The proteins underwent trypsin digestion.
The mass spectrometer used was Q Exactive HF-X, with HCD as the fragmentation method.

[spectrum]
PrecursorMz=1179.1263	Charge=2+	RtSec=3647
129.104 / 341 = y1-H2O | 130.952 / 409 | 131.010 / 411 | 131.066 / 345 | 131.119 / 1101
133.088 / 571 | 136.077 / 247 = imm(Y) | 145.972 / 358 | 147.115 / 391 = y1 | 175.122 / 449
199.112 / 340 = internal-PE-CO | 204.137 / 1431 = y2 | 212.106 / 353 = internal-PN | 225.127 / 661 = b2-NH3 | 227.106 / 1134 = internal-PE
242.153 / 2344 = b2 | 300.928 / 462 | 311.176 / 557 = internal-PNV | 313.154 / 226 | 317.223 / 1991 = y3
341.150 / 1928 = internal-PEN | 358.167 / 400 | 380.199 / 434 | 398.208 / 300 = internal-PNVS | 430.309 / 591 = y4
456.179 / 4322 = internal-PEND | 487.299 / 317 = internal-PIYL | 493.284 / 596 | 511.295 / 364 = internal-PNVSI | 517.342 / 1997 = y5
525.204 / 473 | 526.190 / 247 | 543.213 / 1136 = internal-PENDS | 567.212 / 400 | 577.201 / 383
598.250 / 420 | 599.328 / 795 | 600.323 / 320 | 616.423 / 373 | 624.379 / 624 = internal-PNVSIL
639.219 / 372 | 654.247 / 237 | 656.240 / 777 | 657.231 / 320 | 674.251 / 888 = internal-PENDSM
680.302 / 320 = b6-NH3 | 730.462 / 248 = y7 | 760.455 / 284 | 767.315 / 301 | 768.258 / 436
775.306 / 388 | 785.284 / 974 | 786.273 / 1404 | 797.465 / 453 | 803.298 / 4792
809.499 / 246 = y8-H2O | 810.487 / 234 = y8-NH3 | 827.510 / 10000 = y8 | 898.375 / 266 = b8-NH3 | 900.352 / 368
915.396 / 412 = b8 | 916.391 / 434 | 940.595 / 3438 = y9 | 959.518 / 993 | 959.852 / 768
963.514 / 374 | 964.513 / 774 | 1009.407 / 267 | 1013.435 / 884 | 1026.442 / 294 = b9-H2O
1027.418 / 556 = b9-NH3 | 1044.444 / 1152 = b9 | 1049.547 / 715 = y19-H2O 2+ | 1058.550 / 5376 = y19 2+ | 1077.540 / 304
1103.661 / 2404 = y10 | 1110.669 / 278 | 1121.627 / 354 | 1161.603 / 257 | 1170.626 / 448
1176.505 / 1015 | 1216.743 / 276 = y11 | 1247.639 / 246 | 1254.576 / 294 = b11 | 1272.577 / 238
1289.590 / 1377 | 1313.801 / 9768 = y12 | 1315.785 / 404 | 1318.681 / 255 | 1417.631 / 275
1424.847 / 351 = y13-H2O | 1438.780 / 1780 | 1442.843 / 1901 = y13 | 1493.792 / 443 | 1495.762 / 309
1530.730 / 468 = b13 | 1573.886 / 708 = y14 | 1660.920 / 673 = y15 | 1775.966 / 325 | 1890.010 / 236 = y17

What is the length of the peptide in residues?
Residues: 21.

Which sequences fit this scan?
LQPENDSMEPIYLPNVSILGK
Confidence in the match: confident
Lower-ranked matches: nothing close

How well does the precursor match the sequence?
Against the calculated m/z of 1179.1065, the error is +16.8 ppm.